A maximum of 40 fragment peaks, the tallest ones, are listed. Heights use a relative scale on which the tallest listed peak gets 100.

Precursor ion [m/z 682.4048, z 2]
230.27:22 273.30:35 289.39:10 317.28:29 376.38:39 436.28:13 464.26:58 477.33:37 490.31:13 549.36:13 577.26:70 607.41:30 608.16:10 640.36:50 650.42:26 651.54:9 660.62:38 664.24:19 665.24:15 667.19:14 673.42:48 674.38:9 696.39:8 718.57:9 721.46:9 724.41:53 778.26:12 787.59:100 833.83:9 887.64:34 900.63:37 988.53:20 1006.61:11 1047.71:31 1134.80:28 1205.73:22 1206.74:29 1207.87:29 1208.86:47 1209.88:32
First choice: [+229.1629]-SFIFYTK[+229.1629]
How sure: very strong, 99%
Not ruled out: none
Modifications: a TMT 6/10/11-plex tag on the N-terminus and a TMT 6/10/11-plex tag on K7
Precursor mass error: -0.2 ppm
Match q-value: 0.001
Species: Paratrimastix pyriformis
Labelled peaks: a1 289.39 | b1 317.28 | y1 376.38 | a2 436.28 | b2 464.26 | y2 477.33 | a3 549.36 | b3 577.26 | y3 640.36 | p-H2O^2+ 673.42 | a4 696.39 | b4 724.41 | y4 787.59 | b5 887.64 | y5 900.63 | b6 988.53 | y6 1047.71

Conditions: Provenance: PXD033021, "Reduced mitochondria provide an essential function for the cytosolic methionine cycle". The sample was prepared from Paratrimastix pyriformis. Conditions of this sample: material: cells; tmt channels: differential centrifugation subcellular fractions (LOPIT). Digestion enzyme: trypsin. MS/MS on Orbitrap Fusion, fragmentation by CID. Fragments were measured at unit resolution, so match them within 0.5 m/z.